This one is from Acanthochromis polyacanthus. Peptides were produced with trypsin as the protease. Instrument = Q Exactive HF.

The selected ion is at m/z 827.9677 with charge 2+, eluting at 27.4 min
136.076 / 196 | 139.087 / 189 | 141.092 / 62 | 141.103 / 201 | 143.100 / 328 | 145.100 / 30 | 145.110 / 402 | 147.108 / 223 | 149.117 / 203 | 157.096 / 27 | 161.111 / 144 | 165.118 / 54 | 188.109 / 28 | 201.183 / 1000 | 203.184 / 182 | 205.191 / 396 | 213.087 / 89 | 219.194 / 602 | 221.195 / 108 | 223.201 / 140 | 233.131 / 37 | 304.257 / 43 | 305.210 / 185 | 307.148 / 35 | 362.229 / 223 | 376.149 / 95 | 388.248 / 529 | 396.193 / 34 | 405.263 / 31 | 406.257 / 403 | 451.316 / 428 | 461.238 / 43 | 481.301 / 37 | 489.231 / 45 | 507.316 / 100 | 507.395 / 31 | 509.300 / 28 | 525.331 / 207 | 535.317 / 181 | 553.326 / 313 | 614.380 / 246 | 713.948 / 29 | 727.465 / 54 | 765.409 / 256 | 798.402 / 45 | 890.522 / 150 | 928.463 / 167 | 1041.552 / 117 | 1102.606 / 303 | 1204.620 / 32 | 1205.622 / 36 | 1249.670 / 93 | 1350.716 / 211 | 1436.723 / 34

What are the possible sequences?
* [iTRAQ8plex]-TFPDYLYK[iTRAQ8plex] - high

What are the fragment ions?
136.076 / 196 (Y immonium) | 139.087 / 189 (none) | 141.092 / 62 (none) | 141.103 / 201 (none) | 143.100 / 328 (none) | 145.100 / 30 (none) | 145.110 / 402 (none) | 147.108 / 223 (none) | 149.117 / 203 (none) | 157.096 / 27 (none) | 161.111 / 144 (none) | 165.118 / 54 (none) | 188.109 / 28 (none) | 201.183 / 1000 (none) | 203.184 / 182 (none) | 205.191 / 396 (none) | 213.087 / 89 (none) | 219.194 / 602 (none) | 221.195 / 108 (none) | 223.201 / 140 (none) | 233.131 / 37 (none) | 304.257 / 43 (none) | 305.210 / 185 (cleaved tag) | 307.148 / 35 (none) | 362.229 / 223 (none) | 376.149 / 95 (PDY internal) | 388.248 / 529 (none) | 396.193 / 34 (none) | 405.263 / 31 (none) | 406.257 / 403 (b1) | 451.316 / 428 (y1) | 461.238 / 43 (none) | 481.301 / 37 (none) | 489.231 / 45 (PDYL internal) | 507.316 / 100 (none) | 507.395 / 31 (none) | 509.300 / 28 (none) | 525.331 / 207 (a2) | 535.317 / 181 (b2-18) | 553.326 / 313 (b2) | 614.380 / 246 (y2) | 713.948 / 29 (none) | 727.465 / 54 (y3) | 765.409 / 256 (b4) | 798.402 / 45 (none) | 890.522 / 150 (y4) | 928.463 / 167 (b5) | 1041.552 / 117 (b6) | 1102.606 / 303 (y6) | 1204.620 / 32 (b7) | 1205.622 / 36 (b7 isotope) | 1249.670 / 93 (y7) | 1350.716 / 211 (none) | 1436.723 / 34 (none)

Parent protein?
Dihydropyrimidinase like 5a (A0A3Q1FEZ1), residues 474 to 481; it is shared, with other genes numbering 3.